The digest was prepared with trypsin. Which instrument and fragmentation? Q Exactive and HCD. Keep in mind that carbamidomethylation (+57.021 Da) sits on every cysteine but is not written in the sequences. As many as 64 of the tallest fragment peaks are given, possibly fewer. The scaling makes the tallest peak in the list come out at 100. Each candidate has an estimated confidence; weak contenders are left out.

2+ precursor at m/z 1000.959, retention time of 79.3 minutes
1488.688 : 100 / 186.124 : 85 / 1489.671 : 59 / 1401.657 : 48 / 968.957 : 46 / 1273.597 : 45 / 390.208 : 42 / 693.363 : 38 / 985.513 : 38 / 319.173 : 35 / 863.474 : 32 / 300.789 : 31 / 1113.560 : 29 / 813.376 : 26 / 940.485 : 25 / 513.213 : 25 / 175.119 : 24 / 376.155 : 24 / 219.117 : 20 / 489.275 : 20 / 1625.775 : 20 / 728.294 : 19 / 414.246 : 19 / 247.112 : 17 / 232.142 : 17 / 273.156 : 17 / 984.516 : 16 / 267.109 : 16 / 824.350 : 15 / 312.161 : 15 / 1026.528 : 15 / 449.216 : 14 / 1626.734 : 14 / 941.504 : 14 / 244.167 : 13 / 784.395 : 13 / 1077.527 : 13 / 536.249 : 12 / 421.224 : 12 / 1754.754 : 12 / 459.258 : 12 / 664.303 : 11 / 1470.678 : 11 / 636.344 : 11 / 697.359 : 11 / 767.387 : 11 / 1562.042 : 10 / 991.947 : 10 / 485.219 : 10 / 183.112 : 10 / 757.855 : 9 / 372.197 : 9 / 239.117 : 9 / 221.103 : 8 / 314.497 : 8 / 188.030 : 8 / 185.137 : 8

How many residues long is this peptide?
Peptide length = 18 residues.

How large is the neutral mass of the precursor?
By the relation M = (m/z − 1.00728) × 2, M is 1999.903 Da.

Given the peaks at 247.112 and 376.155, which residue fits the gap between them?
The spacing of 129.043 matches glutamate (E), whose residue mass is 129.043.

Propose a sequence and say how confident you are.
M[+15.9949]VEHSQCSYGLGFVASGR, probability 90%

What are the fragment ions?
[(175.119, "y1"), (183.112, "b2-CH4SO"), (219.117, "a2"), (232.142, "y2"), (247.112, "b2"), (267.109, "internal-EH"), (319.173, "y3"), (372.197, "y4-H2O"), (376.155, "b3"), (390.208, "y4"), (449.216, "b4-CH4SO"), (485.219, "a4"), (489.275, "y5"), (513.213, "b4"), (536.249, "b5-CH4SO"), (636.344, "y6"), (664.303, "b6-CH4SO"), (693.363, "y7"), (728.294, "b6"), (813.376, "y15++"), (863.474, "y9"), (968.957, "precursor-CH4SO++"), (991.947, "precursor-H2O++"), (1026.528, "y10"), (1113.560, "y11"), (1273.597, "y12"), (1401.657, "y13"), (1470.678, "y14-H2O"), (1488.688, "y14"), (1625.775, "y15")]

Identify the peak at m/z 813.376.
The peak at m/z 813.376 comes from y15++, that is, the last 15 residues (HSQCSYGLGFVASGR), charge 2+.

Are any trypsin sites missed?
Missed sites: 0.

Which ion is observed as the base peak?
The signal at m/z 1488.688 corresponds to y14, namely the last 14 residues (SQCSYGLGFVASGR), charge 1+.